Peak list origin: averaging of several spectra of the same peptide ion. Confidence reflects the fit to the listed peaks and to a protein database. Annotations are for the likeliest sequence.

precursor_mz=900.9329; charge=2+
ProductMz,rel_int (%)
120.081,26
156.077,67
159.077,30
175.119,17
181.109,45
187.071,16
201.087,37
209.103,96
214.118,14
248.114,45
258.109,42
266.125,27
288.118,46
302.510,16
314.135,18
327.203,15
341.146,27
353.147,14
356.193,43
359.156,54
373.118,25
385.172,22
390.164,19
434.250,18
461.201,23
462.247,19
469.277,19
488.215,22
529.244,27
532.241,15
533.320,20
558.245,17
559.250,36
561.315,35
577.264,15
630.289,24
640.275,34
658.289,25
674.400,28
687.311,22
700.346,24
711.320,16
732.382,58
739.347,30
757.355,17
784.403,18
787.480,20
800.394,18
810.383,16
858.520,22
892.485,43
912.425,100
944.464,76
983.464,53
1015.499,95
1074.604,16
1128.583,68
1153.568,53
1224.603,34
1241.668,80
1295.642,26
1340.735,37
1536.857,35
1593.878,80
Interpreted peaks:
- y1 +H, 156.08
- y3 +TV, 356.19
- y4 +I, 469.28
- y6 +C[+57.0215]A, 700.35
- y8 +PD, 912.43
- y9 +A, 983.46
- y11 +GL, 1153.57
- y12 +A, 1224.60
- y13 +A, 1295.64
- b2 +TG, 159.08
- b3 +E, 288.12
- b4 +A, 359.16
- b6 +FA, 577.26
- b4-H2O, 341.15
- b5-H2O, 488.22
- b6-H2O, 559.25
- b7-H2O, 630.29
- b8-H2O, 687.31
- b9-H2O, 800.39
- int(GEA), 258.11
- int(PDC[+57.0215]), 373.12
- int(PDC[+57.0215]AIT), 658.29
- imm(F), 120.08
Assignment: TGEAFAAGLAPDC[+57.0215]AITVH (near certain, 99%)
Chemical formula: C78H121N21O26S | Share of listed intensity explained: 38% | Protein: Phytase AppA (appA, P07102)

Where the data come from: organism=Escherichia coli. The fragmentation method was HCD.